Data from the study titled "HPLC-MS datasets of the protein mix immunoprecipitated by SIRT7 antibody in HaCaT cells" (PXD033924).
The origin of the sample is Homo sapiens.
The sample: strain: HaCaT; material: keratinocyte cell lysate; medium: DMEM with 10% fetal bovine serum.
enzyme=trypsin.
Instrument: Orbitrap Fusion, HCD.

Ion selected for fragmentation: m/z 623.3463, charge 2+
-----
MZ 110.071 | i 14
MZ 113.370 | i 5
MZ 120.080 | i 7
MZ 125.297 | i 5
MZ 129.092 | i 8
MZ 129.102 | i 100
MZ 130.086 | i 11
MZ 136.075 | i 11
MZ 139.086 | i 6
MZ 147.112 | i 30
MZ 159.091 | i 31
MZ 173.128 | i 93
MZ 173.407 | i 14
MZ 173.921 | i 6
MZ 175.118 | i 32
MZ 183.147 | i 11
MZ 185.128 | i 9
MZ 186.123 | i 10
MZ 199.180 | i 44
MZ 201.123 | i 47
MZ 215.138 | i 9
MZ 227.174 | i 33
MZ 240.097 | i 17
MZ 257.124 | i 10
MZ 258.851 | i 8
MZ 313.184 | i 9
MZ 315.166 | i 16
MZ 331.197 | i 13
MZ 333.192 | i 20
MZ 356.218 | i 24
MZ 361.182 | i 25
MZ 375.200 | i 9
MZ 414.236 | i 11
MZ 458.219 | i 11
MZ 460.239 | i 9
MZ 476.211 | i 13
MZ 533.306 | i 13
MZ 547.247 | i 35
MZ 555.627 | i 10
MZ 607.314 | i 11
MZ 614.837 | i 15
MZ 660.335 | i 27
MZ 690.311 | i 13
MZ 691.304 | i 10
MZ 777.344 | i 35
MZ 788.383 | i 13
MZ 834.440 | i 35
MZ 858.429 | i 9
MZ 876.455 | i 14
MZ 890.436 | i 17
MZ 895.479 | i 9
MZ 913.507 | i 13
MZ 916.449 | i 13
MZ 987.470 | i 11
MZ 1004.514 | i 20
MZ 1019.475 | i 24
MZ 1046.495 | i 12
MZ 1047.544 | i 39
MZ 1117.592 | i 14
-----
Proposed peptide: KLQEVDSLWK
Chance of being right: 0.99
Modified residues: none; Mass error: +1.3 ppm; Intensity explained: 27%; Backbone bonds with an ion: 6 of 9; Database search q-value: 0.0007; From protein: Nucleolar protein 58 (NOP58, Q9Y2X3); Protein positions: 21-30; Observed mass: 1244.678 Da
Fragment annotation: 147.112 is y(1), 333.192 is y(2), 533.306 is y(4), 876.455 is y(7), 1004.514 is y(8), 1117.592 is y(9), 913.507 is b(8), 129.102 is y(1)-H2O, 130.086 is y(1)-NH3, 858.429 is y(7)-H2O, 987.470 is y(8)-NH3, 895.479 is b(8)-H2O, 614.837 is precursor-NH3^2, 159.091 is Imm-W